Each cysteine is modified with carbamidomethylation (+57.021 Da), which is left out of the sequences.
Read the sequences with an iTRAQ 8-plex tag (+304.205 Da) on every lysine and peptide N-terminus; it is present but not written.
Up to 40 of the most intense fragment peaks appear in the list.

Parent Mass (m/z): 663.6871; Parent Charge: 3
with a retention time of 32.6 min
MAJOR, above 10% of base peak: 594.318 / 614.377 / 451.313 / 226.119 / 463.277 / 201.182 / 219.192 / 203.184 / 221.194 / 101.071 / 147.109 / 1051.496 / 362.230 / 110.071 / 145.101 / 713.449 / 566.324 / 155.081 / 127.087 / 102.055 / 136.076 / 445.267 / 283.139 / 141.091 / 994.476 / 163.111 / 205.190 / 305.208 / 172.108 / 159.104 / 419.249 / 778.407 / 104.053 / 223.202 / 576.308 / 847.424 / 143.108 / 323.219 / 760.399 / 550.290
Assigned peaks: 101.071 Q immonium, 102.055 E immonium, 104.053 M immonium, 127.087 internal GP-CO, 136.076 Y immonium, 155.081 internal GP, 226.119 internal PQ, 283.139 internal GPQ, 362.230 b1, 445.267 b2-H2O, 451.313 y1, 463.277 b2, 566.324 a3, 576.308 b3-H2O, 594.318 b3, 614.377 y2, 713.449 y3, 760.399 b5-H2O, 778.407 b5, 847.424 b6-H2O, 994.476 b7, 1051.496 b8
Likeliest peptide: GTMPSSEGPQVYK (firm)
Matched intensity: 62%
Backbone bonds with an ion: 9 of 12
Species: Capra hircus
Observed mass: 1988.039 Da

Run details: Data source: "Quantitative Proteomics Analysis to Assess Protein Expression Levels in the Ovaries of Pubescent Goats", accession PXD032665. Sample from Capra hircus. Sample conditions: strain: Anhui white goat; material: ovary; itraq mix: prepubertal and pubertal ovaries. Digestion: trypsin. The measurements were made on Q Exactive HF.